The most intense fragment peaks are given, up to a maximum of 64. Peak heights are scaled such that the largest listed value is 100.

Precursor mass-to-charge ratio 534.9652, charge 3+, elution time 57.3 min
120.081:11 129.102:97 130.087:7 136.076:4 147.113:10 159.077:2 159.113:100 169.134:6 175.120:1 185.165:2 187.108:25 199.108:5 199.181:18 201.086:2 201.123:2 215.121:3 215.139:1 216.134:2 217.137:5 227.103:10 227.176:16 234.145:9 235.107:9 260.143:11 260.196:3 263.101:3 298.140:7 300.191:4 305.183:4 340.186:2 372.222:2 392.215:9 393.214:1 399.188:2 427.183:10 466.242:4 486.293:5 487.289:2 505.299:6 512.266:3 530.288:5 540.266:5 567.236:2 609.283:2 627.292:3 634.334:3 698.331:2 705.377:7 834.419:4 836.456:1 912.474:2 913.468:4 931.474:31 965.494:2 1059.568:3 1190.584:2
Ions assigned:
y1: 147.113
y2: 234.145
y3: 305.183
y4: 392.215
y5: 505.299
y7: 705.377
y8: 834.419
y9: 931.474
y9^2: 466.242
y10: 1059.568
y10^2: 530.288
b2: 187.108
b3: 300.191
y1-18: 129.102
y1-17: 130.087
y2-18: 216.134
y5-18: 487.289
y9-18: 913.468
a2: 159.113
int(SA): 159.077
int(PE-28): 199.108
int(LL-28): 199.181
int(EA): 201.086
int(LS): 201.123
int(PE): 227.103
int(LL): 227.176
int(MK): 260.143
int(PEA): 298.140
int(PEAE): 427.183
int(PEAEL): 540.266
Rank 1: SVLLMKPEAELSASK
Certainty: confident, 99%
Mods: none
Chemical formula: C70H123N17O23S
Monoisotopic mass: 1601.8698 Da
Matched intensity: 84%
Backbone bonds with an ion: 11 of 14
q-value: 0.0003

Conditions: The sample was digested using trypsin. MS2 spectra: HCD, acquired on Q Exactive.